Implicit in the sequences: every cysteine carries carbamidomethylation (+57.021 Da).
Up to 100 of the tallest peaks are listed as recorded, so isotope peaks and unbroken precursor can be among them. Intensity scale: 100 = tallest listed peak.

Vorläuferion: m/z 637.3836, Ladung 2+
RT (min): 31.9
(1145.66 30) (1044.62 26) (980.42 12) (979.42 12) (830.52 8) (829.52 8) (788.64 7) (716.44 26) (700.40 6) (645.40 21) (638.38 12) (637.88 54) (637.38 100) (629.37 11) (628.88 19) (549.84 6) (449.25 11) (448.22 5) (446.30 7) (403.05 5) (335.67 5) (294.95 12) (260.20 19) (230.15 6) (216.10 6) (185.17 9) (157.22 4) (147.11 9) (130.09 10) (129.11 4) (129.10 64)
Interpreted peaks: [(147.11, "y1"), (260.20, "y2"), (446.30, "y4"), (645.40, "y6"), (716.44, "y7"), (829.52, "y8"), (1044.62, "y10"), (1145.66, "y11"), (230.15, "b2"), (629.37, "b6"), (700.40, "b7"), (129.10, "y1-H2O"), (130.09, "y1-NH3"), (449.25, "b9-H2O++"), (628.88, "prec-NH3++"), (637.38, "prec++"), (216.10, "int. TN"), (637.88, "prec++ iso1"), (638.38, "prec++ iso2"), (830.52, "y8 iso1")]
Sequence: KTNTLAAQSVIK (very strong)
Mods: none
Molecular formula: C55H100N16O18
Error: +9.8 ppm
Matched intensity: 85%
Bonds covered: 9 of 11
Protein: Vesicle transport protein USE1 (USE1, Q9NZ43)
Taxon: Homo sapiens
Precursor neutral mass: 1272.753 Da
Order not shown by the fragments: N3-T4, S9-V10

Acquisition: The sample originates from Homo sapiens. Fragmentation method: HCD.